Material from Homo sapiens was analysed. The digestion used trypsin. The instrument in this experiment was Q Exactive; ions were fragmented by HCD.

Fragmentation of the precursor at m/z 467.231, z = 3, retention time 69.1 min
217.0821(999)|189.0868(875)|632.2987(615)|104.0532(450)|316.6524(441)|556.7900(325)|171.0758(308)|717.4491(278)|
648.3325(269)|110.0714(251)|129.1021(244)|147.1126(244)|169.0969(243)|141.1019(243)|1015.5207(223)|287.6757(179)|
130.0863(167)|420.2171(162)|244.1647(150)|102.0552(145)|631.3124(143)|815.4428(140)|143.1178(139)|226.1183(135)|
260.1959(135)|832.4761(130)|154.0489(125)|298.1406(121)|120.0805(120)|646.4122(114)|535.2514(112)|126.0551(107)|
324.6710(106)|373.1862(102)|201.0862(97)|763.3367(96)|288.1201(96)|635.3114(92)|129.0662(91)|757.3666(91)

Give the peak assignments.
- y1, 147.1126
- y2, 244.1647
- y7, 815.4428
- y9, 1015.5207
- y10^2, 556.7900
- b2, 217.0821
- b3, 288.1201
- b10^2, 535.2514
- y1-H2O, 129.1021
- y1-NH3, 130.0863
- a2, 189.0868
- int(AP-CO), 141.1019
- int(AP), 169.0969
- int(EA), 201.0862
- int(EAP), 298.1406
- int(PAEVTH), 635.3114
- imm(E), 102.0552
- imm(H), 110.0714
- imm(F), 120.0805

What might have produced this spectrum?
SEAPAEVTHFSPK
Est. probability: 99%

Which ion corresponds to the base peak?
m/z 217.0821 is identified as b2, representing the first 2 residues (SE), charge 1+.

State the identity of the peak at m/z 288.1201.
m/z 288.1201 = b3; the first 3 residues (SEA), charge 1+.

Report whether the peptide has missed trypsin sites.
No missed cleavages.